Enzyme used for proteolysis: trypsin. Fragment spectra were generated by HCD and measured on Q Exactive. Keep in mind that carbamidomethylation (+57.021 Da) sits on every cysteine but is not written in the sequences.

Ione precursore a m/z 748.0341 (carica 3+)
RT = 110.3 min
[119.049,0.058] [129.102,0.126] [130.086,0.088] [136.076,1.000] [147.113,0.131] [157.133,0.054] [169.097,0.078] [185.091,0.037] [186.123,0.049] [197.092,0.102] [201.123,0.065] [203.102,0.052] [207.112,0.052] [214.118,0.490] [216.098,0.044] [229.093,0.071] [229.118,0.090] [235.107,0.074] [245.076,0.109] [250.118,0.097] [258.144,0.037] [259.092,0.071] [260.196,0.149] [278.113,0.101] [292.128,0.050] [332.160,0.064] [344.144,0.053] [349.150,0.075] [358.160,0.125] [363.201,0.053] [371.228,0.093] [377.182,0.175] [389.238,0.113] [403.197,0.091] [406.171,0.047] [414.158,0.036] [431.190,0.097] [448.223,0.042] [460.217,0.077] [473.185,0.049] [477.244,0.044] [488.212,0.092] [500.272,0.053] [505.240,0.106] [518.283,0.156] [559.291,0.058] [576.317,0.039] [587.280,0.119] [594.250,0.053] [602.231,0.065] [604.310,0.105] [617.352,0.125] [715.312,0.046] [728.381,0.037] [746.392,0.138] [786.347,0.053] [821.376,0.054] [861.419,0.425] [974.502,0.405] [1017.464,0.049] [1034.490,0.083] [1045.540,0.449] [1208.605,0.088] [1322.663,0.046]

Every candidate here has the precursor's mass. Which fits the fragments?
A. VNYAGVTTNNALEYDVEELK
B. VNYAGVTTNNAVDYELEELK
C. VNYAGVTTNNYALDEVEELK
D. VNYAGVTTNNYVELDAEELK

Select C (VNYAGVTTNNYALDEVEELK). b and y ions that find a matching peak: 13 for A, 12 for B, 16 for C and 13 for D.

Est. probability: 99%
Assignments: y1 147.113, y2 260.196, y3 389.238, y4 518.283, y5 617.352, y6 746.392, y7 861.419, y8 974.502, y9 1045.540, y10 1208.605, b2 214.118, b3 377.182, b4 448.223, b5 505.240, b6 604.310, b10 1034.490, y1-H2O 129.102, y1-NH3 130.086, y3-H2O 371.228, y4-H2O 500.272, y6-H2O 728.381, b2-NH3 197.092, b4-NH3 431.190, b5-NH3 488.212, b6-NH3 587.280, b10-NH3 1017.464, a2 186.123, a5 477.244, a6 576.317, int. TT-H2O 185.091, int. VT 201.123, int. TT 203.102, int. YA-CO 207.112, int. TN 216.098, int. NN 229.093, int. LD 229.118, int. YA 235.107, int. DE 245.076, int. NY-CO 250.118, int. GVT 258.144, int. EE 259.092, int. NY 278.113, int. YAG 292.128, int. DEV 344.144, int. NYA 349.150, int. LDE 358.160, int. NYAG 406.171, int. DEVE 473.185, immonium Y 136.076